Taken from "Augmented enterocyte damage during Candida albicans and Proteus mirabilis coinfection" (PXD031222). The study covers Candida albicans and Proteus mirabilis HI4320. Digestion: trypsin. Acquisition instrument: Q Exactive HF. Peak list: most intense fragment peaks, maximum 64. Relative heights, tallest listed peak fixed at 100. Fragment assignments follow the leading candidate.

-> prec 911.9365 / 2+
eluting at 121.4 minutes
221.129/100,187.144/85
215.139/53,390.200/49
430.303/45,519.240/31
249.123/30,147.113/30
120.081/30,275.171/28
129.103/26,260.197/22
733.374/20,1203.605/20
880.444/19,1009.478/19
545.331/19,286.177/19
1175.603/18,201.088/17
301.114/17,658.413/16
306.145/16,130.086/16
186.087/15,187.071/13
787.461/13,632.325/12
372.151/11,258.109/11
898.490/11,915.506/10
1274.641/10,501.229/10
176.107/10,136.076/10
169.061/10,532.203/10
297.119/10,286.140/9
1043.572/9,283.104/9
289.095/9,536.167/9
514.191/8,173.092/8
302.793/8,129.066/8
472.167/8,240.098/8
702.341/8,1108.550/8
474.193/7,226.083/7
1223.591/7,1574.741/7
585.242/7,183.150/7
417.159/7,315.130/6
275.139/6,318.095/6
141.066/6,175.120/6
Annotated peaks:
mz,ion
147.113,y1
260.197,y2
430.303,y4
545.331,y5
658.413,y6
787.461,y7
915.506,y8
1043.572,y9
1203.605,y10
1274.641,y11
1574.741,y14
249.123,b2
306.145,b3
129.103,y1-H2O
130.086,y1-NH3
898.490,y8-NH3
532.203,b5-NH3
221.129,a2
283.104,int. GEN-H2O
286.140,int. LN[+0.9840]G
297.119,int. ENA-H2O
301.114,int. GEN
315.130,int. ENA
372.151,int. GENA
120.081,Imm-F
Rank 1: TFGENAC[+57.0215]QQELN[+0.9840]GLLK (confidence 99%)
Molecular formula: C77H123N21O28S
Share of listed intensity explained: 46%
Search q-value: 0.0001
Species: Proteus mirabilis